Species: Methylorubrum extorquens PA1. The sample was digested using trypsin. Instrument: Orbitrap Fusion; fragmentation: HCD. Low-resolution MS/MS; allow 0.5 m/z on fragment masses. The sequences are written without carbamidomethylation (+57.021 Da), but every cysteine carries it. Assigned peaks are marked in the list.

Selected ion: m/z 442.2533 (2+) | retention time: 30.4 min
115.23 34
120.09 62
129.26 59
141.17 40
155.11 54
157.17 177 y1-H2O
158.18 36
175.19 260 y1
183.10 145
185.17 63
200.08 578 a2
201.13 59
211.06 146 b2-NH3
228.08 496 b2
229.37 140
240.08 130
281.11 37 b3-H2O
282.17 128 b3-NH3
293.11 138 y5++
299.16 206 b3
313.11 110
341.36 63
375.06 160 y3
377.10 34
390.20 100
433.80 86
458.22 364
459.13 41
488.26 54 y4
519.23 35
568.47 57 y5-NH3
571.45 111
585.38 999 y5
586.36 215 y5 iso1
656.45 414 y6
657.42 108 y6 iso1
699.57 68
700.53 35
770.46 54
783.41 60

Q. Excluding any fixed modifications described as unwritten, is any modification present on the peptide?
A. No reportable modification.

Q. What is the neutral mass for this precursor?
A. The m/z less the proton mass (1.00728), all multiplied by 2, is 882.492 Da.

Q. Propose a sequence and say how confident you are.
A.
1. NLAPIAER	99%

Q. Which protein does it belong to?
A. SapC family protein (KEC54_13510, A0AAX3WLK2), residues 232 to 239 (shared; other genes: 2).

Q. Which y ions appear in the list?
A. y1, y3, y4, y5 and y6.

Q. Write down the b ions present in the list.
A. b2 and b3.